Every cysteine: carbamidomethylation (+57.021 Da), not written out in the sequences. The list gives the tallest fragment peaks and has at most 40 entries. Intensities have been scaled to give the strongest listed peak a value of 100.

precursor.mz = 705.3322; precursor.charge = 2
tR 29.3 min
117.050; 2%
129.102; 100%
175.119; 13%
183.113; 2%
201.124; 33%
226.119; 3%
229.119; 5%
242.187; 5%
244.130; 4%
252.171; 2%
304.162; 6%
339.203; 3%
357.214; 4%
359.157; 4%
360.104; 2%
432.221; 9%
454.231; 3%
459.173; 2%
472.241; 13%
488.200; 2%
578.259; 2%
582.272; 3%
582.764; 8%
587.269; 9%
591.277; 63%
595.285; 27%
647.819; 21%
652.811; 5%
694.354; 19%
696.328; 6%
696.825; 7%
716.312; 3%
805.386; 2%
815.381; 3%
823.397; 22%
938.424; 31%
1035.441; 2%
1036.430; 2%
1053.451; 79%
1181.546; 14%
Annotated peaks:
m/z 175.119: y_1
m/z 304.162: y_2
m/z 432.221: y_3
m/z 595.285: y_4
m/z 694.354: y_5
m/z 823.397: y_6
m/z 938.424: y_7
m/z 1053.451: y_8
m/z 1181.546: y_9
m/z 591.277: y_9 2+
m/z 647.819: y_10 2+
m/z 229.119: b_2
m/z 357.214: b_3
m/z 472.241: b_4
m/z 587.269: b_5
m/z 716.312: b_6
m/z 815.381: b_7
m/z 578.259: y_4-NH3
m/z 805.386: y_6-H2O
m/z 1035.441: y_8-H2O
m/z 1036.430: y_8-NH3
m/z 582.272: y_9-H2O 2+
m/z 582.764: y_9-NH3 2+
m/z 339.203: b_3-H2O
m/z 454.231: b_4-H2O
m/z 201.124: a_2
m/z 696.328: precursor-H2O 2+
m/z 696.825: precursor-NH3 2+
m/z 242.187: int. LK
m/z 244.130: int. KD
m/z 359.157: int. KDD
m/z 360.104: int. DDE
m/z 459.173: int. DDEV
m/z 488.200: int. KDDE
Top hit: DLKDDEVYQER
Chance of being right: 99%
Other possibilities: n/a
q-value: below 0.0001; Taxon: Sulfurospirillum multivorans; Residues the ladder does not order: none

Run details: The study's record names Sulfurospirillum multivorans and Sulfurospirillum cavolei NBRC 109482. Sample conditions: material: cells; extract: crude extract, short SDS gel cleanup. Protease: trypsin. Instrument used: Orbitrap Fusion. Fragmentation used: HCD.